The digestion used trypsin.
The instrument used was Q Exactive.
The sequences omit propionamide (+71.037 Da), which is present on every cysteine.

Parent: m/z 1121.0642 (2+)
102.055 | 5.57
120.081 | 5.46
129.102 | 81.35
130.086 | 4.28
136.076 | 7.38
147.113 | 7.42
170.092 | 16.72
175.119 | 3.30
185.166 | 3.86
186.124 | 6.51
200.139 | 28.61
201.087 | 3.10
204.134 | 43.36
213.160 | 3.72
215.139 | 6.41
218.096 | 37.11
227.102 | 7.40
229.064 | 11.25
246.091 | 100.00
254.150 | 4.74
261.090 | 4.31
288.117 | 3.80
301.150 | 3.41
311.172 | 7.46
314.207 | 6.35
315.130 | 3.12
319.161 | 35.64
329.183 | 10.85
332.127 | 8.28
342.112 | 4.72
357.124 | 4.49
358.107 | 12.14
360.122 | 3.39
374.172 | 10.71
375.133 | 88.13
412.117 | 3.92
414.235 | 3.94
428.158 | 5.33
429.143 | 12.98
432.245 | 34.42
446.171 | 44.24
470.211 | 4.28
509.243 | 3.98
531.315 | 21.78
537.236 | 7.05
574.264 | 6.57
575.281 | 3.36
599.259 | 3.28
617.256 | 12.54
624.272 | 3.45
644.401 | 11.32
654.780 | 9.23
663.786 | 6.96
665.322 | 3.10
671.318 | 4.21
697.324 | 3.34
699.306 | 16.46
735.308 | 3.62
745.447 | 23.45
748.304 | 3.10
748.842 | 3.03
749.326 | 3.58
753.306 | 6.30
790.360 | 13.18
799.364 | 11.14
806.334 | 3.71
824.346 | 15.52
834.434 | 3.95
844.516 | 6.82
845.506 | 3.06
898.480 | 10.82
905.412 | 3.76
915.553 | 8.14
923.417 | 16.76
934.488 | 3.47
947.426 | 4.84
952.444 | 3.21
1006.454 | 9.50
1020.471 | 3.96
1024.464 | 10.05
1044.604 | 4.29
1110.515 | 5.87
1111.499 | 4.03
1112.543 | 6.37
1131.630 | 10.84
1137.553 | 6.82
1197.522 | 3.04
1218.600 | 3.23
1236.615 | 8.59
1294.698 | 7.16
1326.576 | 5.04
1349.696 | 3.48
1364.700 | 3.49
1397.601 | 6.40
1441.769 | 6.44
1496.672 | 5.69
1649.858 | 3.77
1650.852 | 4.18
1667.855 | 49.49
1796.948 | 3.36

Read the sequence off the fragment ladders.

Precursor: m/z 1121.0642; charge: 2+; neutral mass: 2240.114 Da.

y fragments, read from the C-terminus, starting with one water and one proton (19.018):
y1 147.113: +128.095 = K
y2 204.134: +57.021 = G
y3 319.161: +115.027 = D
y4 432.245: +113.084 = L/I
y5 531.315: +99.070 = V
y6 644.401: +113.086 = L/I
y7 745.447: +101.046 = T
y8 844.516: +99.069 = V
y9 915.553: +71.037 = A
y10 1044.604: +129.051 = E
y11 1131.630: +87.026 = S
y12 1294.698: +163.068 = Y
y13 1441.769: +147.071 = F
y15 1667.855: +226.086 = perhaps E + P (order unknown)
Spacing between the final y ion and MH+: 573.27 = a gap, left open

b series, read from the N-terminus, starting from a proton (1.007):
b2 246.091: +245.084 = perhaps A + C(+71.04), or M + N (order unknown)
b3 375.133: +129.042 = E
b4 446.171: +71.038 = A
b5 574.264: +128.093 = K
b6 671.318: +97.054 = P
b8 947.426: +276.108 = perhaps E + F (order unknown)
b10 1197.522: +250.096 = perhaps S + Y (order unknown)
b11 1326.576: +129.054 = E
b12 1397.601: +71.025 = A
b13 1496.672: +99.071 = V

Between the cleavages of b 671.318 and y 1441.769, by the precursor mass: 129.04 = E

Partial sequence: (245.084 Da)EAKPEFYSEAVTLVLDGK. Leu and Ile weigh the same, so both are written L.

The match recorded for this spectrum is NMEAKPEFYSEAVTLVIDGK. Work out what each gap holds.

245.084 = NM (calculated 245.083)
Peptide mass: 2240.103 Da (calculated).

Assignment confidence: 99%
Matched peaks: 147.11 y1; 204.13 y2; 319.16 y3; 432.25 y4; 531.32 y5; 644.40 y6; 745.45 y7; 844.52 y8; 915.55 y9; 1044.60 y10; 1131.63 y11; 1294.70 y12; 1441.77 y13; 1667.86 y15; 834.43 y15 2+; 898.48 y16 2+; 246.09 b2; 375.13 b3; 446.17 b4; 574.26 b5; 671.32 b6; 947.43 b8; 1197.52 b10; 599.26 b10 2+; 1326.58 b11; 663.79 b11 2+; 1397.60 b12; 699.31 b12 2+; 1496.67 b13; 748.84 b13 2+; 799.36 b14 2+; 129.10 y1-H2O; 130.09 y1-NH3; 186.12 y2-H2O; 301.15 y3-H2O; 414.24 y4-H2O; 1649.86 y15-H2O; 229.06 b2-NH3; 357.12 b3-H2O; 358.11 b3-NH3; 428.16 b4-H2O; 429.14 b4-NH3; 654.78 b11-H2O 2+; 790.36 b14-H2O 2+; 218.10 a2; 1112.54 precursor-NH3 2+; 185.17 internal-LV-CO; 200.14 internal-AK; 201.09 internal-EA; 213.16 internal-LV; 215.14 internal-TL; 227.10 internal-PE; 261.09 internal-ME; 288.12 internal-SEA; 311.17 internal-EAK-H2O; 314.21 internal-VTL; 329.18 internal-EAK; 332.13 internal-MEA; 374.17 internal-PEF; 537.24 internal-PEFY; 753.31 internal-PEFYSE; 102.06 imm(E); 120.08 imm(F); 136.08 imm(Y); 1650.85 y15-H2O M+1